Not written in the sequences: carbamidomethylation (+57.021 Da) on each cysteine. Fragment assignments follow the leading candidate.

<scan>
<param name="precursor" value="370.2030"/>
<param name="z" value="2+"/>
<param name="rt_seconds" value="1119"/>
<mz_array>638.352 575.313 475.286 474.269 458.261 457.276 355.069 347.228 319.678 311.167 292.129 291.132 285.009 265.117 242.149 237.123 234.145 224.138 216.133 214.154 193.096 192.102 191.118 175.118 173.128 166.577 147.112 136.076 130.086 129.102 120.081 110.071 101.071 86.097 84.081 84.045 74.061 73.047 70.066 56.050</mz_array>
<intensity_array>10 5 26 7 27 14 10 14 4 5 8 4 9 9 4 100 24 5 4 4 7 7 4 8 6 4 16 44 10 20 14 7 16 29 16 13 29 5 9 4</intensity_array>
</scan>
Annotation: [(237.123, "a(2)"), (136.076, "immonium Y"), (86.097, "immonium L/I"), (74.061, "a(1)"), (458.261, "y(5)-NH3"), (475.286, "y(5)"), (129.102, "y(1)-H2O"), (84.081, "immonium K-NH3"), (147.112, "y(1)"), (457.276, "y(5)-H2O"), (130.086, "y(1)-NH3"), (638.352, "y(6)"), (265.117, "b(2)"), (311.167, "y(6)-NH3(2+)"), (319.678, "y(6)(2+)")]
Candidates:
1. TYGLGTK (likely, 75%)

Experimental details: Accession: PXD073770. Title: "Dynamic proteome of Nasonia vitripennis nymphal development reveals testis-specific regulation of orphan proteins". The sample was prepared from Nasonia vitripennis. Proteins were proteolysed with trypsin. Instrument | Q Exactive HF.